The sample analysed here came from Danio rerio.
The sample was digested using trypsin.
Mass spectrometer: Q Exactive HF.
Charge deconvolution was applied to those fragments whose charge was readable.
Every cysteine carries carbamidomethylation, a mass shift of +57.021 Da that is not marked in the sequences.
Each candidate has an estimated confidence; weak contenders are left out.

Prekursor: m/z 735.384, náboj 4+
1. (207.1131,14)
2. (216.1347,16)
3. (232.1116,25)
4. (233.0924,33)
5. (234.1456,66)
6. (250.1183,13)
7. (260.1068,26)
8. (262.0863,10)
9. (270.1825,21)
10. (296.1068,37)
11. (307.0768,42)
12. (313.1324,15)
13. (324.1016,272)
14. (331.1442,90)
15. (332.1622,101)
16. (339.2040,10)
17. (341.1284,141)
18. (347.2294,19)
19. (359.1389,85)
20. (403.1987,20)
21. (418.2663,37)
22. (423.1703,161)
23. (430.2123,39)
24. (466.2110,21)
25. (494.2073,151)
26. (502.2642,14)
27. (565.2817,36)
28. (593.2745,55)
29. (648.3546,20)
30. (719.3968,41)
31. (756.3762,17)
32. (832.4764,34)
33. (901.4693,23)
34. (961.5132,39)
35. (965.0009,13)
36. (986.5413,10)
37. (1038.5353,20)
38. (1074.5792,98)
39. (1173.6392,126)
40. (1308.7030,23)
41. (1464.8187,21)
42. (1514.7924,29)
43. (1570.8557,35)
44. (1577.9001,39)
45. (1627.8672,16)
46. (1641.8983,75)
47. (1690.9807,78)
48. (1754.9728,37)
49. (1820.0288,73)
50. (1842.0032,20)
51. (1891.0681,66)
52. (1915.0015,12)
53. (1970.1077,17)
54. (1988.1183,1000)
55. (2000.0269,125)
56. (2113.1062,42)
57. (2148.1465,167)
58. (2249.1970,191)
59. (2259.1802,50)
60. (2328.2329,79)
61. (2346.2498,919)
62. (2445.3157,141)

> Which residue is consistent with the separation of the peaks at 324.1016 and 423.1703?
Gap 99.0687: valine (V), residue mass 99.0684.

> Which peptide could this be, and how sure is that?
YCVAVPTCPAELLRPIHEIATEAISK - near certain

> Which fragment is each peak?
216.1347: y2-H2O | 232.1116: int CV-CO | 234.1456: y2 | 260.1068: int CV | 262.0863: int TC | 270.1825: int VAV | 296.1068: a2 | 324.1016: b2 | 331.1442: int CVA | 341.1284: int PTC-H2O | 347.2294: y3 | 359.1389: int PTC | 418.2663: y4 | 423.1703: b3 | 430.2123: int CVAV | 466.2110: a4 | 494.2073: b4 | 565.2817: a5 | 593.2745: b5 | 648.3546: y6 | 719.3968: y7 | 832.4764: y8 | 961.5132: y9 | 1074.5792: y19++ | 1173.6392: y21++ | 1464.8187: y13 | 1577.9001: y14 | 1690.9807: y15 | 1820.0288: y16 | 1891.0681: y17 | 1970.1077: y18-H2O | 1988.1183: y18 | 2148.1465: y19 | 2249.1970: y20 | 2328.2329: y21-H2O | 2346.2498: y21 | 2445.3157: y22

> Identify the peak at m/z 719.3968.
m/z 719.3968 is labelled y7, which refers to the last 7 residues (ATEAISK), charge 1+.

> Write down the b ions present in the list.
b2, b3, b4 and b5.